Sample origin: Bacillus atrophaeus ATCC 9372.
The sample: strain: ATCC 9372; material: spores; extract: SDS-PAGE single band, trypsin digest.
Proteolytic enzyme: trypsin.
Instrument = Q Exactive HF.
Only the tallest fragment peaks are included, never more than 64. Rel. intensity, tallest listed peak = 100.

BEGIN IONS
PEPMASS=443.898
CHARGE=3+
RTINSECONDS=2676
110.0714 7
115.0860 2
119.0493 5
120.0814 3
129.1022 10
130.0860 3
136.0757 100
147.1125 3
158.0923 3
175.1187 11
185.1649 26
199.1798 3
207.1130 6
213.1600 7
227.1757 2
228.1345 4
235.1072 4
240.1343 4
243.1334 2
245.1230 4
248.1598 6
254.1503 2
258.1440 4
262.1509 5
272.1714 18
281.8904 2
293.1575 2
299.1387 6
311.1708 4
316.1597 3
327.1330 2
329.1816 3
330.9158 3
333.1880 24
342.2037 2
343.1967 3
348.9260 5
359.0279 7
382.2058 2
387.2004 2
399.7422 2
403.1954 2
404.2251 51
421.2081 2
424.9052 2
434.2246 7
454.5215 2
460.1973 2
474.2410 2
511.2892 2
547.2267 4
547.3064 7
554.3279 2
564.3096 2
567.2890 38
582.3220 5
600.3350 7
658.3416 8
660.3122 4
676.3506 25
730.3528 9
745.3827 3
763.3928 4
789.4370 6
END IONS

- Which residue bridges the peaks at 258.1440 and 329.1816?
  Delta = 71.0376; match: alanine (A) (residue mass 71.0371).

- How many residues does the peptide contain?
  Length: 12 residues.

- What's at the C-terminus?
  Arginine [R].

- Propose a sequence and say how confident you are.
  #1 EKASLAYYAASR (confidence 99%)

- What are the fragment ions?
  {"136.0757": "Y immonium", "158.0923": "y1-NH3", "175.1187": "y1", "207.1130": "internal-AY-CO", "235.1072": "internal-AY", "240.1343": "b2-H2O", "245.1230": "y2-NH3", "258.1440": "b2", "262.1509": "y2", "299.1387": "internal-YY-CO", "311.1708": "b3-H2O", "316.1597": "y3-NH3", "327.1330": "internal-YY", "329.1816": "b3", "333.1880": "y3", "343.1967": "internal-ASLA", "382.2058": "b7^2", "387.2004": "y4-NH3", "404.2251": "y4", "511.2892": "b5-H2O", "567.2890": "y5", "582.3220": "b6-H2O", "600.3350": "b6", "730.3528": "y6", "745.3827": "b7-H2O", "763.3928": "b7"}
Likely also present: VIEIGETK/2 at m/z 444.76, with y1 147.1125, b2 213.1600, y2 248.1598, b3 342.2037, y4 434.2246, y5 547.3064, y6 676.3506, y7 789.4370